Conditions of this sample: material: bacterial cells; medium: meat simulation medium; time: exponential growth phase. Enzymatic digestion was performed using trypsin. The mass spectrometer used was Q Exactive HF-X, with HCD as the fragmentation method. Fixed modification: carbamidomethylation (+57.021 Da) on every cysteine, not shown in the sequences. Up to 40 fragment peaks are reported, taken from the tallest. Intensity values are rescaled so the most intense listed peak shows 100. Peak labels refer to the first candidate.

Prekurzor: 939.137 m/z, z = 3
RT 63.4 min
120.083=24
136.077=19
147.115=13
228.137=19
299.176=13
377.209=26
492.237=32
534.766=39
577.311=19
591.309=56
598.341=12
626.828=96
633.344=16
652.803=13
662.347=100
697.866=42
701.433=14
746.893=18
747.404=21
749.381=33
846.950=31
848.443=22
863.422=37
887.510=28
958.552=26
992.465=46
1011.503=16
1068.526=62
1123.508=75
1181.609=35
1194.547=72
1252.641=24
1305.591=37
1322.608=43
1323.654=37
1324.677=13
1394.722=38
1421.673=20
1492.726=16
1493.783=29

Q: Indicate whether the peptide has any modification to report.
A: No reportable modification.

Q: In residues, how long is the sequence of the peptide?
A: The peptide is 26 residues long.

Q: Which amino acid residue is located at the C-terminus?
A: Residue: lysine (K).

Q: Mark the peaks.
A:
* 147.115 = y1
* 377.209 = y3
* 492.237 = y4
* 662.347 = y6
* 749.381 = y7
* 863.422 = y8
* 992.465 = y9
* 1123.508 = y10
* 1194.547 = y11
* 1322.608 = y12
* 1421.673 = y13
* 1492.726 = y14
* 633.344 = b5
* 848.443 = b7
* 1011.503 = b8
* 1068.526 = b9
* 534.766 = b9^2+
* 1181.609 = b10
* 591.309 = b10^2+
* 1252.641 = b11
* 626.828 = b11^2+
* 1394.722 = b13
* 697.866 = b13^2+
* 1493.783 = b14
* 747.404 = b14^2+
* 846.950 = b16^2+
* 1305.591 = y12-NH3
* 652.803 = y12-H2O^2+
* 228.137 = int. VQ
* 299.176 = int. AVQ
* 120.083 = imm. F
* 136.077 = imm. Y

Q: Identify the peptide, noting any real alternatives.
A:
1) RTDLFSQYGIAAAVQAMENSGLDTEK: 0.99

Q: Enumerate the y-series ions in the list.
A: y1, y3, y4, y6, y7, y8, y9, y10, y11, y12, y13 and y14.

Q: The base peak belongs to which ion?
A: The peak at m/z 662.347 belongs to y6, i.e. the last 6 residues (GLDTEK), charge 1+.

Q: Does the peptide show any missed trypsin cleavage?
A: missed=1; after R1.